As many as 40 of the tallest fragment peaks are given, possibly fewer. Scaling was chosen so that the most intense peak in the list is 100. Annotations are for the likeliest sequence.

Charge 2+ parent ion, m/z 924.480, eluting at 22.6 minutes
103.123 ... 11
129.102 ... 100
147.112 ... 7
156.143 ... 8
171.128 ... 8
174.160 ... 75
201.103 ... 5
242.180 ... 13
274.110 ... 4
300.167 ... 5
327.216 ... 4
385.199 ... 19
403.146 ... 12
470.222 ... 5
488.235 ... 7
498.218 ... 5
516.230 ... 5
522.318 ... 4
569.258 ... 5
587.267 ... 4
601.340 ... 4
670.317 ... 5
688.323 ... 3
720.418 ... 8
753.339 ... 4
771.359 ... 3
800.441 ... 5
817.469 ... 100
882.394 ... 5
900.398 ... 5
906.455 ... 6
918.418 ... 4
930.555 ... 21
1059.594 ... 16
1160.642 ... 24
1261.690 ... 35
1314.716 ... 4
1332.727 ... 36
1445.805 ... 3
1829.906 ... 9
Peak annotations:
* 403.146 = b_4
* 488.235 = a_5
* 498.218 = b_5-H2O
* 516.230 = b_5
* 522.318 = y_4
* 569.258 = b_6-H2O
* 587.267 = b_6
* 720.418 = y_6
* 771.359 = b_8-H2O
* 800.441 = y_7-NH3
* 817.469 = y_7
* 900.398 = b_9-H2O
* 930.555 = y_8
* 1059.594 = y_9
* 1160.642 = y_10
* 1261.690 = y_11
* 1314.716 = y_12-H2O
* 1332.727 = y_12
* 1445.805 = y_13
Hits:
1) EASDIATTELPPTHPIR (0.99)
Mods: none | Molecular formula: C80H130N22O28 | Calculated monoisotopic mass: 1846.9425 Da | Matched intensity: 50% | Cleavages seen: 9 of 16 | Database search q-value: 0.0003

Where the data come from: The digestion used trypsin.